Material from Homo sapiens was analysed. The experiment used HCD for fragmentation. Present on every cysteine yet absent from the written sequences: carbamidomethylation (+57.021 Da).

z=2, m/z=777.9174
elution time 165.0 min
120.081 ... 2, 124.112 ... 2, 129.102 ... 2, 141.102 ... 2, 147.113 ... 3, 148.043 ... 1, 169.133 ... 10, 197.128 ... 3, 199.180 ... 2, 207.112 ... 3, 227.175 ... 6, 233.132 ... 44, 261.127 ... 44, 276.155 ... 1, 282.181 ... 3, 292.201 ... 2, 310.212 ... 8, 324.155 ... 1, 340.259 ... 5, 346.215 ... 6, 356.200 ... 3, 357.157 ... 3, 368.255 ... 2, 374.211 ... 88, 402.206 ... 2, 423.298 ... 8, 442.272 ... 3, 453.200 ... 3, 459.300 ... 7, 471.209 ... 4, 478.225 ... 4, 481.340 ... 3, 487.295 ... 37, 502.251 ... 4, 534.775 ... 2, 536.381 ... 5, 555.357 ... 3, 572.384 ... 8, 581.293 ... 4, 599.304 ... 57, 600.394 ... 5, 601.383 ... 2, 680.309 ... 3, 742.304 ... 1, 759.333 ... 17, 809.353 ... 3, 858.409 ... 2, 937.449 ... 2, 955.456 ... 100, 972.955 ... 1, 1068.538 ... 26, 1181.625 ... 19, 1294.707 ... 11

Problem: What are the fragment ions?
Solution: y1+ 147.113; y2+ 276.155; y4+ 502.251; y5+ 599.304; y6+ 759.333; y7+ 858.409; y8+ 955.456; y9+ 1068.538; y9++ 534.775; y10+ 1181.625; y11+ 1294.707; b2+ 261.127; b3+ 374.211; b4+ 487.295; y1-H2O+ 129.102; y5-H2O+ 581.293; y6-NH3+ 742.304; y8-H2O+ 937.449; b2-CH4SO+ 197.128; b3-CH4SO+ 310.212; b3-H2O+ 356.200; b4-CH4SO+ 423.298; b5-CH4SO+ 536.381; a2+ 233.132; a3+ 346.215; a4+ 459.300; int IL-CO 199.180; int IL 227.175; int PPE 324.155; int ILL 340.259; int PVC 357.157; int PPEE 453.200; int PVCPPE 680.309

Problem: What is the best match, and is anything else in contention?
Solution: M(+15.99)ILLLPVCPPEEK, 0.99

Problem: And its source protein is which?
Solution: Glutathione S-transferase A1 (GSTA1, P08263), residues 105 to 117.

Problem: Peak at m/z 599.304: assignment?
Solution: m/z 599.304 represents y5+, namely the last 5 residues (PPEEK), charge 1+.

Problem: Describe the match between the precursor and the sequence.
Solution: The mass error is +0.3 ppm, as the calculated m/z is 777.9171.

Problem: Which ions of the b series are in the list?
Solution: b2, b3 and b4.